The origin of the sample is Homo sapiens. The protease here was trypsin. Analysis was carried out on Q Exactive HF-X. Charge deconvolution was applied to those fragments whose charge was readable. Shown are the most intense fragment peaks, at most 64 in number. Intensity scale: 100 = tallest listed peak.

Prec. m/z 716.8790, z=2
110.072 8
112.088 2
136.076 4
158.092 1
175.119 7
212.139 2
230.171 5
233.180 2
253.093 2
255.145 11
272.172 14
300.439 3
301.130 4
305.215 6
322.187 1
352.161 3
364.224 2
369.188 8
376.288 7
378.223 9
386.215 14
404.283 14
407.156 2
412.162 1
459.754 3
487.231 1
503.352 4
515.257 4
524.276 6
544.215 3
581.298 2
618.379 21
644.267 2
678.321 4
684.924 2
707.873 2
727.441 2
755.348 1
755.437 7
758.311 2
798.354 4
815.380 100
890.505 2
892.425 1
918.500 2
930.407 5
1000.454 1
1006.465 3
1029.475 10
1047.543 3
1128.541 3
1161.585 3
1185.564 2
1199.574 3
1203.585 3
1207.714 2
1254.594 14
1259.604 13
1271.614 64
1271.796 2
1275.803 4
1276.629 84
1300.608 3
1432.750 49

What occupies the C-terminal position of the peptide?
Arginine, i.e. R.

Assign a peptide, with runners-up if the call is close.
[TMTpro]-VVDHYENPR
Estimated probability: 0.99

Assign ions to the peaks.
175.119 y1; 272.172 y2; 386.215 y3; 515.257 y4; 678.321 y5; 815.380 y6; 930.407 y7; 1029.475 y8; 404.283 b1; 503.352 b2; 618.379 b3; 755.437 b4; 378.223 b4^2; 918.500 b5; 459.754 b5^2; 1047.543 b6; 524.276 b6^2; 1161.585 b7; 581.298 b7^2; 158.092 y1-17; 255.145 y2-17; 369.188 y3-17; 798.354 y6-17; 376.288 a1; 727.441 a4; 890.505 a5; 707.873 precursor-18^2; 1432.750 precursor; 253.093 int DH; 301.130 int HY; 352.161 int VDH; 407.156 int YEN; 544.215 int HYEN; 110.072 imm(H); 112.088 imm(R-17); 136.076 imm(Y); 305.215 intact tag

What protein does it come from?
Iron-sulfur cluster assembly enzyme ISCU (ISCU, Q9H1K1), residues 39 to 47.